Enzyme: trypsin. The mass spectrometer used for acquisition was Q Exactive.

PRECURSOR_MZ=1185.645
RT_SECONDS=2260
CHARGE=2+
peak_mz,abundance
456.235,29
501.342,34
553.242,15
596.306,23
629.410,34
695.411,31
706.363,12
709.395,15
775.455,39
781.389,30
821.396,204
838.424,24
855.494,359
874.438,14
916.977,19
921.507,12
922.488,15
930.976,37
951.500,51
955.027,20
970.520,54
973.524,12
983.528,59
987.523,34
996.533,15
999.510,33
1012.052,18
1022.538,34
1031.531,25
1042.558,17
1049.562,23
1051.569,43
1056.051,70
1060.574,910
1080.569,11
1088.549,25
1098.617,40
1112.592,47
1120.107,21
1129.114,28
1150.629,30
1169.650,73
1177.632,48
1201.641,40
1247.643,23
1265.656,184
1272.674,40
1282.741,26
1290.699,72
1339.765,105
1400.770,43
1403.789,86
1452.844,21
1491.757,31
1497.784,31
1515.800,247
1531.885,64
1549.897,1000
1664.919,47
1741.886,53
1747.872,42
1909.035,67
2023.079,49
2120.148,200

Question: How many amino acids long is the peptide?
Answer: It has 23 residues.

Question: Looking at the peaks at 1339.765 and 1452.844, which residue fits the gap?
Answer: The difference is 113.079, which corresponds to leucine or isoleucine (L/I), residue mass 113.084.

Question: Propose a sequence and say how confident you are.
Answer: LHPGGPFDPLGLAKDPEQGALLK - 0.99

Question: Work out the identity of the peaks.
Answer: [(501.342, "y5"), (596.306, "internal PEQGAL"), (706.363, "b7"), (775.455, "y15²⁺"), (821.396, "b8"), (855.494, "y8"), (955.027, "y18²⁺"), (970.520, "y9"), (983.528, "y19²⁺"), (999.510, "b20²⁺"), (1012.052, "y20²⁺"), (1031.531, "b10"), (1051.569, "y21-H2O²⁺"), (1056.051, "b21²⁺"), (1060.574, "y21²⁺"), (1088.549, "b11"), (1098.617, "y10"), (1112.592, "b22²⁺"), (1120.107, "y22-H2O²⁺"), (1129.114, "y22²⁺"), (1169.650, "y11"), (1201.641, "b12"), (1272.674, "b13"), (1282.741, "y12"), (1339.765, "y13"), (1400.770, "b14"), (1452.844, "y14"), (1497.784, "b15-H2O"), (1515.800, "b15"), (1531.885, "y15-H2O"), (1549.897, "y15"), (1664.919, "y16"), (1741.886, "b17"), (1909.035, "y18"), (2023.079, "y20"), (2120.148, "y21")]

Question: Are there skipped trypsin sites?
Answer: 1 altogether: after K14.

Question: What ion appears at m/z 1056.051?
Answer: The ion at m/z 1056.051 is b21²⁺, corresponding to the first 21 residues (LHPGGPFDPLGLAKDPEQGAL), charge 2+.